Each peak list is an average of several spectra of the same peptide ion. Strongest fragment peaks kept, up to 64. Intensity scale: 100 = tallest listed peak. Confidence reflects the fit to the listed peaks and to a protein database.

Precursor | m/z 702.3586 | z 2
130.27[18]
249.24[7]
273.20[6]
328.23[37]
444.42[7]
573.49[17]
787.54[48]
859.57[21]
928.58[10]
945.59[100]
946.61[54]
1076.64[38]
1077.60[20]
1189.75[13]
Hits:
#1 VDLMSAYAQHLR - 90%
Mods: none | Elemental formula: C61H98N18O18S | Monoisotopic mass: 1402.7027 Da | Share of listed intensity explained: 81%
Peak labels: 328.23 b3; 787.54 y6; 928.58 y8-NH3; 945.59 y8; 946.61 y8 isotope; 1076.64 y9; 1077.60 y9 isotope; 1189.75 y10

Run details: The sample was prepared from Zea mays. Which fragmentation method? HCD. The fragment scans are low resolution (about ±0.5 m/z).